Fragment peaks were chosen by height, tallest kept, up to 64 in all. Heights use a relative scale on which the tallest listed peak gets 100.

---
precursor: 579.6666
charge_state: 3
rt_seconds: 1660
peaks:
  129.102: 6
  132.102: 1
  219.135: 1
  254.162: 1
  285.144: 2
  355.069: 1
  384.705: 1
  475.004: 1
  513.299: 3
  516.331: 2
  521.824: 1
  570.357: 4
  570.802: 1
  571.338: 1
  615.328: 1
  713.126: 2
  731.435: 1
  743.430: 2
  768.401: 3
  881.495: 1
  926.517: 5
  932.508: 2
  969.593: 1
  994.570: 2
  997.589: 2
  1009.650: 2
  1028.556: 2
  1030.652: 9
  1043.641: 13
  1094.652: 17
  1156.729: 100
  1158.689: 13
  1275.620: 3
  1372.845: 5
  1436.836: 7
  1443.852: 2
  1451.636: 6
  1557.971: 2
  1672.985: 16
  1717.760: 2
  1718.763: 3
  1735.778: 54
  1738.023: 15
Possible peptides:
1. DGKPRVDILKAHLM(+15.99)K (prob. 90%)
Explained intensity: 11%
Bond coverage: 6 of 14
Protein: Protein phosphatase 3 catalytic subunit alpha (PPP3CA, Q08209)
Location: 38-52
Stretches of unproven order: D1-K3, P4-D7, A11-L13, M14-K15
Labelled peaks:
ion	m/z
y5	615.328
y6	743.430
y8	969.593
y12	1436.836
b7	768.401
b7++	384.705
b8	881.495
b9	994.570
b13	1443.852
y1-H2O	129.102
y12-CH4SO	1372.845
y14-CH4SO	1557.971

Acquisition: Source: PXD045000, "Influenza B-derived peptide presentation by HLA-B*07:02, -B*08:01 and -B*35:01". Sample species: Homo sapiens. The sample: strain: C1R.B*07:02; material: B-lymphoblastoid cells; genotype: transfected with HLA-B*07:02; treatment: uninfected; extract: HLA class I peptides immunopurified with W6/32 antibody; fraction: pool 7. The peptides went into the measurement without being digested by a protease. Acquired on Q Exactive.